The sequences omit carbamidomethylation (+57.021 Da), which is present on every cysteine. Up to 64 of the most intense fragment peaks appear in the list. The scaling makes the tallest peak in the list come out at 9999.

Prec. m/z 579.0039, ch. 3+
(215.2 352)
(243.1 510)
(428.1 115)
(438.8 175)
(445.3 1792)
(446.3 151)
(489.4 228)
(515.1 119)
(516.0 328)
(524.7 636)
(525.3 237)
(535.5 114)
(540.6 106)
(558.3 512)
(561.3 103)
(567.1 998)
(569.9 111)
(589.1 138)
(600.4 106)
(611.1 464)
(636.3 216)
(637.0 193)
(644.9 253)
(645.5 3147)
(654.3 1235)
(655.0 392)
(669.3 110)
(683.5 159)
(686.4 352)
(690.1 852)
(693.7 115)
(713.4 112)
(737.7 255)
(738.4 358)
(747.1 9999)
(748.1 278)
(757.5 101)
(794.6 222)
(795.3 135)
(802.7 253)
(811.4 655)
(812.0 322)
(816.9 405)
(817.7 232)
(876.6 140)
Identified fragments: 747.1: y14++ | 645.5: y12-H2O++ | 445.3: b9-H2O++ | 654.3: y12++ | 567.1: y10-NH3++ | 690.1: y13++ | 558.3: a6 | 243.1: b2 | 611.1: y11++ | 215.2: a2
Assignment: LENASAALHDLSLRPK
Chance of being right: 0.99
Alternatives: -
Calculated monoisotopic mass: 1733.9424 Da; Bonds covered: 4 of 15; Measured neutral mass: 1733.990 Da

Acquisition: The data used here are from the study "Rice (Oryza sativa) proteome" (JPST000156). Organism of origin: Oryza sativa. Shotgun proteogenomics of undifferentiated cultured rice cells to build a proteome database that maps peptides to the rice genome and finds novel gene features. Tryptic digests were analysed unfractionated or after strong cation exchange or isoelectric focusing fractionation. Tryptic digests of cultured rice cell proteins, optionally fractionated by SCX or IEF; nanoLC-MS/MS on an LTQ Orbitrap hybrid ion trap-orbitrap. Sample conditions: material: undifferentiated cultured cells; extract: tryptic digest; fraction: SCX fraction 5. For digestion, trypsin was used. Run on LTQ Orbitrap. The fragment scans are low resolution (about ±0.5 m/z).